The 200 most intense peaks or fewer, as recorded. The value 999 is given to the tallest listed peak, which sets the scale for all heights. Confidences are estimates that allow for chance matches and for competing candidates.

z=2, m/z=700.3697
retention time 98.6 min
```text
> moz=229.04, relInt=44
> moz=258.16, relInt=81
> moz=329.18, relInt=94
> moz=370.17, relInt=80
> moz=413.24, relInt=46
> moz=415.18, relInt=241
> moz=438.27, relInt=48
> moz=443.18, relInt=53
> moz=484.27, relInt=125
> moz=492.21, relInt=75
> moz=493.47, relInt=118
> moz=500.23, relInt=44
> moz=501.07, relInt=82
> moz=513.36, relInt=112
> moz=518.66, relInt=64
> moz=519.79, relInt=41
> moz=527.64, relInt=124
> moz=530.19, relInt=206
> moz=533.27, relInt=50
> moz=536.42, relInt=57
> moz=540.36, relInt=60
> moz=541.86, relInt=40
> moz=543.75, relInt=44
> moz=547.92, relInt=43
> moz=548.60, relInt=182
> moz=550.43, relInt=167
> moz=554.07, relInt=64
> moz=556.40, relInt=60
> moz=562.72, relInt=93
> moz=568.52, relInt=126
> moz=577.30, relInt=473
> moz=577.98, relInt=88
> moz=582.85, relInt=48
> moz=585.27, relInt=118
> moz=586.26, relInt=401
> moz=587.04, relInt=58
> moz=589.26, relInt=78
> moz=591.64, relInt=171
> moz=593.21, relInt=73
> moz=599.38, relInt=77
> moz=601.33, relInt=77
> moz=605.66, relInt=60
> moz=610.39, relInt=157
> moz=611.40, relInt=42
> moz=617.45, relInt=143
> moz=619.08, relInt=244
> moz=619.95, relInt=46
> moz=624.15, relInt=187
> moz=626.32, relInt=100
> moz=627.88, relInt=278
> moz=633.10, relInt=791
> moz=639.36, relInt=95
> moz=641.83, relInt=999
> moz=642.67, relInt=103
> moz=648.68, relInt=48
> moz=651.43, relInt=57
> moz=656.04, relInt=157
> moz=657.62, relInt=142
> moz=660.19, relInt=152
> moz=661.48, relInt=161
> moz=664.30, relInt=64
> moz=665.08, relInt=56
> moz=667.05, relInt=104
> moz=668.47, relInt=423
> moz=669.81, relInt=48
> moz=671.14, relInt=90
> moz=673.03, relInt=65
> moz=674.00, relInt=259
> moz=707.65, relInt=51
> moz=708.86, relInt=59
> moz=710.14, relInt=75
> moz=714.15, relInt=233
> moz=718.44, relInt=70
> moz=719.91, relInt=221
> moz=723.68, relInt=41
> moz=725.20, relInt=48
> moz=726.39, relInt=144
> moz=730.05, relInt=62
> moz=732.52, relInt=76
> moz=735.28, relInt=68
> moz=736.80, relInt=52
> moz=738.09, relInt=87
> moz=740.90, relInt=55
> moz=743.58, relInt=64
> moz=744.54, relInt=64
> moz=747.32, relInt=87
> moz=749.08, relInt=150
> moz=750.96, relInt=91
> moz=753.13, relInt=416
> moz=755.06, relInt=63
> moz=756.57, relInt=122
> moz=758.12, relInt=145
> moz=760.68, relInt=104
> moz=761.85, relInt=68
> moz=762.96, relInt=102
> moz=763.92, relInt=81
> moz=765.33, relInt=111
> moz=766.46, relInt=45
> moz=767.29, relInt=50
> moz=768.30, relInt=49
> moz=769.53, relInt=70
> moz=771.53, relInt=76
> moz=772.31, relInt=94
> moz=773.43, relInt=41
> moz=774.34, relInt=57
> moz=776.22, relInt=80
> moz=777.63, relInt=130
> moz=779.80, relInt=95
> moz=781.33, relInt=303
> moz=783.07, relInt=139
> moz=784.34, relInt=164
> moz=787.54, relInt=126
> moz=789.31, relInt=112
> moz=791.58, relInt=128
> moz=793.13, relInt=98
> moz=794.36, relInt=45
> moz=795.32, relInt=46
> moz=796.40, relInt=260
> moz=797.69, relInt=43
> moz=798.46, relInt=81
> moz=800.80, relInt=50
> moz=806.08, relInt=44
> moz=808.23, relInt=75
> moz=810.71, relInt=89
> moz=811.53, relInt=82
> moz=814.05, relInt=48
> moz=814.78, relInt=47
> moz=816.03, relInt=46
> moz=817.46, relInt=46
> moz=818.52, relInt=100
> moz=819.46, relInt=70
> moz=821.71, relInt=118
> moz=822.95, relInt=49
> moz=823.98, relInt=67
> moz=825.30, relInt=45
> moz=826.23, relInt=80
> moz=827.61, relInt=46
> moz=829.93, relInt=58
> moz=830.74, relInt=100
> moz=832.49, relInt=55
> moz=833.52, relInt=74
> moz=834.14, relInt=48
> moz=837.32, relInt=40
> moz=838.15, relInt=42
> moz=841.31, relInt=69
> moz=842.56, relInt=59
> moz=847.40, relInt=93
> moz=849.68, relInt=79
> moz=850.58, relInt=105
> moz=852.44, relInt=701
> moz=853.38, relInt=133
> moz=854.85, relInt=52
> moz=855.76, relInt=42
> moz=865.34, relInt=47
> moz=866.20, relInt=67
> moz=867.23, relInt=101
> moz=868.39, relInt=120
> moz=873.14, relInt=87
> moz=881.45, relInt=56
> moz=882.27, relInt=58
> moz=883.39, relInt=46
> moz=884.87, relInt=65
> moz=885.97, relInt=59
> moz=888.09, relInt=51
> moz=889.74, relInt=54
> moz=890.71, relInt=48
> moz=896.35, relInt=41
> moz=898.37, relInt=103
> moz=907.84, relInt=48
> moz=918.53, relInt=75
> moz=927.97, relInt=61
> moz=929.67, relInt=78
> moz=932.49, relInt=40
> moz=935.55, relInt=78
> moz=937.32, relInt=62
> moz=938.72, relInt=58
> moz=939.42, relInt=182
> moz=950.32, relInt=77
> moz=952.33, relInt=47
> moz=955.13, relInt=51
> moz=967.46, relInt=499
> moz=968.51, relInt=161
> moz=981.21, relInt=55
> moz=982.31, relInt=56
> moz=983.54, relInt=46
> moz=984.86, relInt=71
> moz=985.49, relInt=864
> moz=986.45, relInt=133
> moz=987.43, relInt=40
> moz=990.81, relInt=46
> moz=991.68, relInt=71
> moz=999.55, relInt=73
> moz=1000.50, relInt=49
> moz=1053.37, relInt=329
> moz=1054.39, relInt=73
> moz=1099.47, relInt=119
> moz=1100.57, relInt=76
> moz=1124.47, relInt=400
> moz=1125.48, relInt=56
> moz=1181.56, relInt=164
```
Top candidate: DLWPRIASNAGTV (99%)
Chemical formula: C62H98N18O19
Monoisotopic mass: 1398.7256 Da
Precursor error: -0.5 ppm
Explained intensity: 26%
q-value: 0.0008
Taxon: Schizosaccharomyces pombe
Termini: one end was not made by the enzyme
Order not shown by the fragments: D1-L2, P4-R5
Fragment matches: 619.08 y7+, 985.49 y10+ +PRI, 586.26 y11++ +W, 229.04 b2+ +DL, 415.18 b3+ +W, 668.47 b5+ +PR, 781.33 b6+ +I, 852.44 b7+ +A, 939.42 b8+ +S, 1053.37 b9+ +N, 1124.47 b10+ +A, 1181.56 b11+ +G, 641.83 b12++ +T, 484.27 a4+ or y10-H2O++, 619.95 y7+ isotope, 853.38 b7+ isotope, 986.45 y10+ isotope, 1054.39 b9+ isotope, 1125.48 b10+ isotope

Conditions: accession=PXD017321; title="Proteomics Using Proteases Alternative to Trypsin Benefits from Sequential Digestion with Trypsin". Organism: Schizosaccharomyces pombe OY26. The measurements used LTQ Orbitrap Elite as the mass spectrometer and CID for fragmentation. Fragment m/z values are accurate only to about 0.5.